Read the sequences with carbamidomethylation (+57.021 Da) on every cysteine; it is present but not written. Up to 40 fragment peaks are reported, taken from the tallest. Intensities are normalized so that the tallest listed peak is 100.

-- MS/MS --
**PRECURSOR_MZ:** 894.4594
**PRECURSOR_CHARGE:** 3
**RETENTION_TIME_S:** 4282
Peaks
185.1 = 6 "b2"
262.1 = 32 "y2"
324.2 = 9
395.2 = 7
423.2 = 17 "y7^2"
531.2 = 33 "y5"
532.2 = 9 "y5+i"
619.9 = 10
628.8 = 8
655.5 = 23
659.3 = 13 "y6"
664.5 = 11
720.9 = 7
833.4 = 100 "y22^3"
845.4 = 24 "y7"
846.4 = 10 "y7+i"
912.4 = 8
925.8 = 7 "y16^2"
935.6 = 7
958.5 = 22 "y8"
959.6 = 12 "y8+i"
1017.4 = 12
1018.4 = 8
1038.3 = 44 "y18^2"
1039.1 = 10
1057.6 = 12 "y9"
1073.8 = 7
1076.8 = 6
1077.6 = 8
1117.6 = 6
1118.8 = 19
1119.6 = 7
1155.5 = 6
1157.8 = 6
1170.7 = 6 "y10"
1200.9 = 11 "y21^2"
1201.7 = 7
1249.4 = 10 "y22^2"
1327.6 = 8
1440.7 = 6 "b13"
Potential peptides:
1. LAPPEVPQTYQDTALVLWKPGDSR: 0.90
PTMs: none; Elemental formula: C122H189N31O37; Precursor mass error: -11.1 ppm; Matched intensity: 65%; Source protein: Striated muscle preferentially expressed protein kinase (SPEG, Q15772); Residues: 2681-2704; Organism: Homo sapiens; Neutral mass: 2680.356 Da

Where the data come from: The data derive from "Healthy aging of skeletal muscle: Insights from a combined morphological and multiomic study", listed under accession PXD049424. Organism: Homo sapiens. Proteins were proteolysed with trypsin. Spectra were recorded on Orbitrap Fusion Lumos using HCD fragmentation. Fragment tolerance: 0.5 m/z.